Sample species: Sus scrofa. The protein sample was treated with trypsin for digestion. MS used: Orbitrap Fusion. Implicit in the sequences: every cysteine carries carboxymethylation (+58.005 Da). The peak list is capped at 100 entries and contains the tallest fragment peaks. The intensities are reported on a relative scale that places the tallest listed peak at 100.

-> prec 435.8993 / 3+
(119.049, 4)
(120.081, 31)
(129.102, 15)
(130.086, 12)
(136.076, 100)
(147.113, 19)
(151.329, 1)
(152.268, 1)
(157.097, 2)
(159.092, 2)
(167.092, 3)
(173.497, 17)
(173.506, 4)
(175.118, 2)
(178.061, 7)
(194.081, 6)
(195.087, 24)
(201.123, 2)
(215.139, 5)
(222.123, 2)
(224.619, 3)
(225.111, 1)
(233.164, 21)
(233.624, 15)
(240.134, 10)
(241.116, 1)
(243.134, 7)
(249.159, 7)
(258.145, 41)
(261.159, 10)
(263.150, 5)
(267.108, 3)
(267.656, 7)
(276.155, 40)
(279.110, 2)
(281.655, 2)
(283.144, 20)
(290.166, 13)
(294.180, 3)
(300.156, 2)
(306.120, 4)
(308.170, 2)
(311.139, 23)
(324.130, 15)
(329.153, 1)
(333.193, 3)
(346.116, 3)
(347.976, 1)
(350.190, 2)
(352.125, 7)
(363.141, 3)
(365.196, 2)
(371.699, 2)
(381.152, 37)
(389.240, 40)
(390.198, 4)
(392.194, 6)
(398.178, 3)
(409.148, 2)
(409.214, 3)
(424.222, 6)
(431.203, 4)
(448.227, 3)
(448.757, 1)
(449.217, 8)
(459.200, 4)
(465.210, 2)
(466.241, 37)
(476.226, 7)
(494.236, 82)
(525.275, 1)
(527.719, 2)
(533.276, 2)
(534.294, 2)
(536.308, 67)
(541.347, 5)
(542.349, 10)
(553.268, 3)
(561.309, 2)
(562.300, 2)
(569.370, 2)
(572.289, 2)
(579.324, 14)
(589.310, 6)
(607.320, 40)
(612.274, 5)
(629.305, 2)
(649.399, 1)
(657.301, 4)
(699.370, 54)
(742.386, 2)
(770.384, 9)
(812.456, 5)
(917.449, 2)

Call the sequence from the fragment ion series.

Neutral precursor mass: 1304.676 Da, from m/z 435.8993 at charge 3+.

From the C-terminus, the y series, with water plus one proton (19.018) as its origin:
y1 147.113: +128.095 = K
y2 276.155: +129.042 = E
y3 389.240: +113.085 = L/I
y4 536.308: +147.068 = F
y5 699.370: +163.062 = Y
y6 812.456: +113.086 = L/I
Final y -> MH+: 493.23 = a gap, left open

The b-ion series, read from the N-terminus, with a start of 1.007 (one proton):
b2 195.087: +194.080 = possibly G + H (order not shown)
b3 324.130: +129.043 = E
b4 381.152: +57.022 = G
b5 494.236: +113.084 = L/I
b6 607.320: +113.084 = L/I
b7 770.384: +163.064 = Y
b8 917.449: +147.065 = F
The gap from the last b ion to the whole peptide (MH+, less water) is 370.22, which corresponds to a gap, left open

Together the steps give <194.080>EGLLYFLEK, with each open stretch written as its mass. Leu and Ile weigh the same, so both are written L.

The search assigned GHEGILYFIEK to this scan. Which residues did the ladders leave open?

The gap of 194.080 is GH, calculated 194.080.
The whole peptide comes to 1304.676 Da, against 1304.676 measured.

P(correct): 99%
Peak annotations:
imm(F): 120.081
y1-H2O: 129.102
y1-NH3: 130.086
imm(Y): 136.076
y1: 147.113
a2: 167.092
b2: 195.087
int. IE-CO: 215.139
int. FI-CO: 233.164
int. IE: 243.134
y2-H2O: 258.145
int. FI: 261.159
int. HE: 267.108
y2: 276.155
int. YF-CO: 283.144
int. EGI: 300.156
b3-H2O: 306.120
int. YF: 311.139
b3: 324.130
y5++: 350.190
b4-H2O: 363.141
b4: 381.152
y3: 389.240
int. LYF: 424.222
a5: 466.241
b5-H2O: 476.226
b5: 494.236
y4: 536.308
int. YFIE: 553.268
a6: 579.324
b6-H2O: 589.310
b6: 607.320
y5: 699.370
a7: 742.386
b7: 770.384
y6: 812.456
b8: 917.449